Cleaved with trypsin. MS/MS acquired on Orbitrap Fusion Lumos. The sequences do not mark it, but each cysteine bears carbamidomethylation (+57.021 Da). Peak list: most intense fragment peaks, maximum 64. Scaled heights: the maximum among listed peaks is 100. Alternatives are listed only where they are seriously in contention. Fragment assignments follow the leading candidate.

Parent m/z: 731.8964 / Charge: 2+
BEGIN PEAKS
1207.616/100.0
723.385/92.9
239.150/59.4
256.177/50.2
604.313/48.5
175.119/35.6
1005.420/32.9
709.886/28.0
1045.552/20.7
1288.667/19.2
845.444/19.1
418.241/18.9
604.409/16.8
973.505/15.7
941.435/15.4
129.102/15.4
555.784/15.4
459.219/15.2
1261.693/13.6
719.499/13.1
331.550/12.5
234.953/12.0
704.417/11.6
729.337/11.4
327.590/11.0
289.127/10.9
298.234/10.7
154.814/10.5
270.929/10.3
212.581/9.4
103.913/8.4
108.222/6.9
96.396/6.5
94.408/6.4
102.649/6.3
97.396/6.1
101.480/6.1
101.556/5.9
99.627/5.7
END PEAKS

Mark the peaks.
175.119 = y1 | 418.241 = y4 | 845.444 = y8 | 973.505 = y9 | 555.784 = y10^2 | 1207.616 = y11 | 604.313 = y11^2 | 256.177 = b2 | 1045.552 = b9 | 1288.667 = b12 | 239.150 = b2-NH3 | 723.385 = prec-NH3^2

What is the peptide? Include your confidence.
VRPHQGQIETAAR (99%)